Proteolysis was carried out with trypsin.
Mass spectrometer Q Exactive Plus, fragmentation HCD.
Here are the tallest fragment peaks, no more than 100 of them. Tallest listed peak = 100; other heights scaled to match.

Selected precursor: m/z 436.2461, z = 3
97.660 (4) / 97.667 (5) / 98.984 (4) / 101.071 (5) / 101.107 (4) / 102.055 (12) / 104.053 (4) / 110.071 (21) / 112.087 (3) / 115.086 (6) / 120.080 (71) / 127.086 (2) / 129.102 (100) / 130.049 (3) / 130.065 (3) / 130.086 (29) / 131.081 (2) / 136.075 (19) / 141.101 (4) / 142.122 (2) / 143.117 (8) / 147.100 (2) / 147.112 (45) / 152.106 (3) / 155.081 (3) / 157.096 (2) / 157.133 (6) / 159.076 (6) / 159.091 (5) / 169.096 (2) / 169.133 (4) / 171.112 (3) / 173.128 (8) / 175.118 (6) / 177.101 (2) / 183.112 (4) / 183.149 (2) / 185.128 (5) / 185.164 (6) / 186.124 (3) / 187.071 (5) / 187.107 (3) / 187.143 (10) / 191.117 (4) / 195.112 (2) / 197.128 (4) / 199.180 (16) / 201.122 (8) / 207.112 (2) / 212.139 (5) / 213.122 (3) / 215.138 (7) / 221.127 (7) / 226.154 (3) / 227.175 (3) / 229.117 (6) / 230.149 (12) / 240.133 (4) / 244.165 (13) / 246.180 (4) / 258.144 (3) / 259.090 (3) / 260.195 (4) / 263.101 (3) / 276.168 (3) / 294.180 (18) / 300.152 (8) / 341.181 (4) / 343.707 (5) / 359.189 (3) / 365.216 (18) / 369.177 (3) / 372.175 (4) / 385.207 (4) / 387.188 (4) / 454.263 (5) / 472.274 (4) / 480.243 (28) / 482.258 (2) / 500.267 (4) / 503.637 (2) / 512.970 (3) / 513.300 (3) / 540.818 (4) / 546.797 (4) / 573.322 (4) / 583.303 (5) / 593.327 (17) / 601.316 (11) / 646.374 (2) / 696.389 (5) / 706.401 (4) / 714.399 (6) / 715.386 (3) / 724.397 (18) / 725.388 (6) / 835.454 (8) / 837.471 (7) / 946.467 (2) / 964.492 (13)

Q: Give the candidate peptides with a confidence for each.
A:
1. LTKEELLDAFK, probability 99%

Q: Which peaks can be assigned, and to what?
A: 101.107: imm K, 102.055: imm E, 120.080: imm F, 129.102: y1-H2O+, 130.086: y1-NH3+, 147.112: y1+, 183.112: y3++, 187.143: a2+, 197.128: b2-H2O+, 215.138: b2+, 276.168: y2-H2O+, 294.180: y2+, 300.152: LDA internal, 341.181: TKE-H2O internal, 359.189: TKE internal, 365.216: y3+, 369.177: KEE-H2O internal, 372.175: EEL internal, 387.188: KEE internal, 454.263: b4-H2O+, 472.274: b4+, 480.243: y4+, 500.267: KEEL internal, 546.797: y9++, 573.322: a5+, 583.303: b5-H2O+, 593.327: y5+, 601.316: b5+, 696.389: b6-H2O+, 714.399: b6+, 835.454: y7+, 964.492: y8+